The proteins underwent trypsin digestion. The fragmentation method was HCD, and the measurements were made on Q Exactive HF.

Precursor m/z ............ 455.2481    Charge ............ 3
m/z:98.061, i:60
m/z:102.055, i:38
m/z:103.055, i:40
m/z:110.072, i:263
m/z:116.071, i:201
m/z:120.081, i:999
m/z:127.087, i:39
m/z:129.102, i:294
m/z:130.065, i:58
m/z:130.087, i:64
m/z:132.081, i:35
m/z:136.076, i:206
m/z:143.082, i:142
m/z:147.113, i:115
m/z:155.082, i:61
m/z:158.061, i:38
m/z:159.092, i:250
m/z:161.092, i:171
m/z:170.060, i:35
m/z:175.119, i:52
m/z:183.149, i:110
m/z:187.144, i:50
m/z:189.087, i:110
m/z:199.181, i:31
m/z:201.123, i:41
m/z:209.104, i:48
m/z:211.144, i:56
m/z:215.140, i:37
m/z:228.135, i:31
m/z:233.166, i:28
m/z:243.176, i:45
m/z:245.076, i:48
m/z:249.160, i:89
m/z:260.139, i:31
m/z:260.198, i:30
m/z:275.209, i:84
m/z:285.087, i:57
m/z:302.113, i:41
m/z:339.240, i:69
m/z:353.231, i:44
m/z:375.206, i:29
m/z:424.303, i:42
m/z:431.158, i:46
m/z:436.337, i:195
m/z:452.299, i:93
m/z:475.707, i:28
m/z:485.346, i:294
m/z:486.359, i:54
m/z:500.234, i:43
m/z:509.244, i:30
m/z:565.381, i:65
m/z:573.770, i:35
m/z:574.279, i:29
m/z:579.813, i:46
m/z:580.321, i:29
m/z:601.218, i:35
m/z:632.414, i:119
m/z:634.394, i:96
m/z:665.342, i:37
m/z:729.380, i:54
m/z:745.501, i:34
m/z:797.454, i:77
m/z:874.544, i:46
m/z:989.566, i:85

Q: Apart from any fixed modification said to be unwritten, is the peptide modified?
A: Negative.

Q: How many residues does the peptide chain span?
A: Length: 11 residues.

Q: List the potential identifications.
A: STWDEIFPLKK 99%

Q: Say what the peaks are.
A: 102.055 = imm(E) | 120.081 = imm(F) | 129.102 = y1-H2O | 130.087 = y1-NH3 | 147.113 = y1 | 159.092 = imm(W) | 161.092 = a2 | 183.149 = int(PL-CO) | 189.087 = b2 | 211.144 = int(PL) | 243.176 = y4++ | 245.076 = int(DE) | 275.209 = y2 | 302.113 = int(WD) | 339.240 = int(PLK) | 431.158 = int(WDE) | 485.346 = y4 | 579.813 = y9-NH3++ | 632.414 = y5 | 745.501 = y6 | 874.544 = y7 | 989.566 = y8

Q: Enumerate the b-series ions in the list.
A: b2.

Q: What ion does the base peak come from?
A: Ion: imm(F). m/z: 120.081. Corresponds to the immonium ion of phenylalanine.

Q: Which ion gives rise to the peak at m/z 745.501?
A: The signal at m/z 745.501 corresponds to y6, namely the last 6 residues (IFPLKK), charge 1+.

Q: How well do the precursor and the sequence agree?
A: Calculated m/z: 455.2467; error: +3.0 ppm.